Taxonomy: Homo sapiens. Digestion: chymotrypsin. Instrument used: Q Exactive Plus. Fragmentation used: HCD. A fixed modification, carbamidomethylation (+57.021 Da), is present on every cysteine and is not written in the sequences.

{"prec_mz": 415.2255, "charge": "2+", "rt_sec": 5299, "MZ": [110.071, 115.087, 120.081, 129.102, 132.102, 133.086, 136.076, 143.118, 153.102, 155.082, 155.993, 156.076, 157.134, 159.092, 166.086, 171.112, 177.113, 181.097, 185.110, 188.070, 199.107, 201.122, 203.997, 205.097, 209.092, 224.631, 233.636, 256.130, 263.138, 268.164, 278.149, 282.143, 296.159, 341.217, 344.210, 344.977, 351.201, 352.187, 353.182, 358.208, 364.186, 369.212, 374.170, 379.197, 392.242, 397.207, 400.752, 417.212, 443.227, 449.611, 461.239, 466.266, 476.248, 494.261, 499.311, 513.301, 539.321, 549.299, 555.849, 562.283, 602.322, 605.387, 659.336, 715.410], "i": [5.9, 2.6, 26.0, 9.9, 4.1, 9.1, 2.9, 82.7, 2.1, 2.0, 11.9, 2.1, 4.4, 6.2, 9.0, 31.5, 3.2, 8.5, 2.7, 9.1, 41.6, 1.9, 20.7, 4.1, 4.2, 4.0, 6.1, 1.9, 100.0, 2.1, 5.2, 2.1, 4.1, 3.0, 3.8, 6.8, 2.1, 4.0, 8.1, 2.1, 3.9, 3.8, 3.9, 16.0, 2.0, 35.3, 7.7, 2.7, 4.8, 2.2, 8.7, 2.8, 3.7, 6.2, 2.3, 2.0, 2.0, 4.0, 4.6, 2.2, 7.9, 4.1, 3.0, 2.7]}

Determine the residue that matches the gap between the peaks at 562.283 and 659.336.
The spacing of 97.053 matches proline (P), whose residue mass is 97.053.

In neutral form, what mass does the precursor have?
828.436 Da [(m/z − 1.00728) × 2].

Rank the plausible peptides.
GLPTPTPF
Assignment confidence: very high, 99%

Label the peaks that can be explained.
ion	m/z
F immonium	120.081
a2+	143.118
b2-H2O+	153.102
y1+	166.086
b2+	171.112
internal PT-H2O	181.097
internal PT	199.107
y2+	263.138
b3+	268.164
internal PTP-H2O	278.149
internal PTP	296.159
a4+	341.217
b4-H2O+	351.201
y3+	364.186
b4+	369.212
internal PTPT	397.207
y4-H2O+	443.227
y4+	461.239
b5+	466.266
internal PTPTP	494.261
b6-H2O+	549.299
y5+	562.283
y6+	659.336

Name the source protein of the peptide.
Membrane-bound acylglycerophosphatidylinositol O-acyltransferase MBOAT7 (MBOAT7, Q96N66), residues 93 to 100.

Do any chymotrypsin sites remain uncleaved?
No missed sites.

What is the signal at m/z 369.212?
The signal at m/z 369.212 corresponds to b4+, namely the first 4 residues (GLPT), charge 1+.